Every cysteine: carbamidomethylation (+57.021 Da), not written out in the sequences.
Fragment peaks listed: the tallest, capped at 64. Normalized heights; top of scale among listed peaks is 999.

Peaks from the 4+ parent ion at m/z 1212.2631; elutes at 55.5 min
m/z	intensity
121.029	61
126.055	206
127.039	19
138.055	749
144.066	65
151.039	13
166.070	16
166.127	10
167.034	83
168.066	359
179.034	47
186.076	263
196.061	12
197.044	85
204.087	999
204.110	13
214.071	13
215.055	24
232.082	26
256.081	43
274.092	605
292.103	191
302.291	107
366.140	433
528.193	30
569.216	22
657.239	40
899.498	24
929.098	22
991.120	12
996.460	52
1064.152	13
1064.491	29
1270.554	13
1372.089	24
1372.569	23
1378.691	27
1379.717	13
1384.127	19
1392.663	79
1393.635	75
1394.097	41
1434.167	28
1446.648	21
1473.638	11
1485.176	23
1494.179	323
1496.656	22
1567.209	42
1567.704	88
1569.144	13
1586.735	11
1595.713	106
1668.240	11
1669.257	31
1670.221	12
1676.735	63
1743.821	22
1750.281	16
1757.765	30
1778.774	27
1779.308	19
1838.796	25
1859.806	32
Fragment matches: -
Candidate: none found

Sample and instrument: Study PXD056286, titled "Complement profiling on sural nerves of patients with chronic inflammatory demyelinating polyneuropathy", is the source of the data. The sample is from Homo sapiens. Sample conditions: material: sural nerve. The digest was prepared with trypsin. For these measurements the instrument was Q Exactive HF and fragmentation was done by HCD.